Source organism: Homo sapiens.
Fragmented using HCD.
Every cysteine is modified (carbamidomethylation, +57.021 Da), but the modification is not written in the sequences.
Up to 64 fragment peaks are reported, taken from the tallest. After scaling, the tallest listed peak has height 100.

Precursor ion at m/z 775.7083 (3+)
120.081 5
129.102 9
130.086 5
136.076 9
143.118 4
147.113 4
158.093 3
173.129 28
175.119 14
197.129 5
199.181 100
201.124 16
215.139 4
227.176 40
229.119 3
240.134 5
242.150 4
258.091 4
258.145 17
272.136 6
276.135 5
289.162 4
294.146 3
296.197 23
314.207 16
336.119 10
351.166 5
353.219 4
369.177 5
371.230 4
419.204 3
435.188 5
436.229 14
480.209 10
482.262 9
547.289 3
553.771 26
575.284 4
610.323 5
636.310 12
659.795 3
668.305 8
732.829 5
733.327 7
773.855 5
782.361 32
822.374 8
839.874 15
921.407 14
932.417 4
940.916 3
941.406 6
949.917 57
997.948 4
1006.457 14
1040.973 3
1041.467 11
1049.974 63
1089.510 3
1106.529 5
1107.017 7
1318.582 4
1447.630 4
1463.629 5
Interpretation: LISLGYDVENDRQGEAEFNR
Estimated confidence: near certain, 99%
PTMs: none
Calculated mass: 2324.1033 Da
Error: -0.1 ppm
Protein: Alpha-actinin-4 (ACTN4, O43707)
Species: Homo sapiens
Observed mass: 2324.103 Da
Order taken from the database: N10-D11, R12-Q13, G14-E15, A16-E17
Fragment assignments:
120.081 → immonium F
136.076 → immonium Y
158.093 → y1-NH3
173.129 → internal-IS-CO
175.119 → y1
199.181 → a2
201.124 → internal-IS
227.176 → b2
229.119 → internal-VE
240.134 → internal-SLG-H2O
258.145 → internal-SLG
272.136 → y2-NH3
289.162 → y2
296.197 → b3-H2O
314.207 → b3
336.119 → internal-GYD
371.230 → internal-ISLG
419.204 → y3-NH3
435.188 → internal-GYDV
436.229 → y3
553.771 → y9 2+
636.310 → y5
659.795 → y11-NH3 2+
668.305 → y11 2+
732.829 → y12 2+
733.327 → y12 2+ iso1
773.855 → y13-NH3 2+
782.361 → y13 2+
822.374 → y7
839.874 → y14 2+
921.407 → y15 2+
932.417 → y8-H2O
940.916 → y16-H2O 2+
941.406 → y16-NH3 2+
949.917 → y16 2+
997.948 → y17-NH3 2+
1006.457 → y17 2+
1040.973 → y18-H2O 2+
1041.467 → y18-NH3 2+
1049.974 → y18 2+
1089.510 → y9-NH3
1106.529 → y9
1318.582 → y11-NH3
1447.630 → y12-NH3